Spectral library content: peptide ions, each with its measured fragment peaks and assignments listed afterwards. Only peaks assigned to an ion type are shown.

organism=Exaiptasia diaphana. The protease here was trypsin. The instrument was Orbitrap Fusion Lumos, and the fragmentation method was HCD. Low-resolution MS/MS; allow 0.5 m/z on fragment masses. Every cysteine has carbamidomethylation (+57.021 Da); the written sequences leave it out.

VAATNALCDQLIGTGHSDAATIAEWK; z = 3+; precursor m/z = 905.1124
129.2 0.29 y1-H2O / 143.1 0.48 a2
159.1 0.35 Imm-W / 171.1 1.00 b2
242.1 0.37 b3 / 333.2 0.66 y2
429.2 0.24 a5 / 444.3 0.29 y3-H2O
533.3 0.52 y4 / 722.3 0.25 y14^2
747.4 0.26 y6 / 779.2 0.29 y15^2
835.8 0.28 y16^2 / 1037.0 0.31 y19^2
1091.6 0.32 y10 / 1092.5 0.24 y10 iso1
1093.8 0.56 y20^2 / 1129.2 0.27 y21^2
1285.7 0.27 y12 / 1443.8 0.48 y14
1444.7 0.42 y14 iso1
Certainty: 99%

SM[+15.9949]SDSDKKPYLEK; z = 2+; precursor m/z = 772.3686
129.1 0.66 y1-H2O / 147.1 0.38 y1
235.1 0.39 b2 / 258.2 0.36 y2-H2O
276.2 0.38 y2 / 389.3 0.21 y3
649.5 1.00 y5 / 650.5 0.23 y5 iso1
655.5 0.35 y11^2 / 699.5 0.20 b12^2
763.6 0.66 prec-H2O^2 / 777.5 0.30 y6
905.6 0.29 y7 / 1107.7 0.23 y9
1309.7 0.28 y11
Certainty: 99%

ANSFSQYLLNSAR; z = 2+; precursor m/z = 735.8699
120.1 0.46 Imm-F / 136.1 0.52 Imm-Y
175.1 0.28 y1 / 186.1 0.42 b2
255.2 0.35 b3-H2O / 273.1 0.29 b3
447.4 0.25 y4 / 560.4 0.51 y5
561.3 0.22 y5 iso1 / 673.5 0.64 y6
674.5 0.31 y6 iso1 / 726.9 0.29 prec-H2O^2
836.5 0.73 y7 / 837.5 0.39 y7 iso1
964.5 0.43 y8 / 965.5 0.23 y8 iso1
1051.6 1.00 y9 / 1052.6 0.70 y9 iso1
1198.7 0.27 y10
Certainty: 99%